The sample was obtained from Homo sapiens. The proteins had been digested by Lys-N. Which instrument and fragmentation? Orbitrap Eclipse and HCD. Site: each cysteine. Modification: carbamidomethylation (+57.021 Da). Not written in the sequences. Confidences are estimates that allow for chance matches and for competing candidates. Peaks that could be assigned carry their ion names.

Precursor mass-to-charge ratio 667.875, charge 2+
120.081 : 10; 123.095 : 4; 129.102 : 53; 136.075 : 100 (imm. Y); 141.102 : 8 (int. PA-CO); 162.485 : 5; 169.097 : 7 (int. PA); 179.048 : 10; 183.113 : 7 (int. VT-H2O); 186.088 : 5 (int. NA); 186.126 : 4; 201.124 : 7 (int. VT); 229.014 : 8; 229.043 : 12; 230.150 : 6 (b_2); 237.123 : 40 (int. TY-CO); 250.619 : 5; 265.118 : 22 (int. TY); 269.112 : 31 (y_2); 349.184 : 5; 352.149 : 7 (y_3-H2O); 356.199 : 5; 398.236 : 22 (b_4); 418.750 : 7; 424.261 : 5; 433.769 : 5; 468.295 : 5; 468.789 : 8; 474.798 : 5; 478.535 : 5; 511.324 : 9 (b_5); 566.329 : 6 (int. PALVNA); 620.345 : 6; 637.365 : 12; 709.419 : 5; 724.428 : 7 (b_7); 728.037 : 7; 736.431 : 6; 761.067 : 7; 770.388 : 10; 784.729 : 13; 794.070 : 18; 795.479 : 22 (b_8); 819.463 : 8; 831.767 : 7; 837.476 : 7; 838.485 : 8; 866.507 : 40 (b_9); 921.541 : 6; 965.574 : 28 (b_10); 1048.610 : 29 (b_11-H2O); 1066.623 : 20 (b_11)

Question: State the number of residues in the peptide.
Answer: Residues: 13.

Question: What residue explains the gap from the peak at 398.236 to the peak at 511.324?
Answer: The match is leucine or isoleucine (L/I): gap 113.088, residue mass 113.084.

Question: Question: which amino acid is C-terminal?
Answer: Serine (S)

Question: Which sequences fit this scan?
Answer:
  KTPALVNAAVTYS (90%)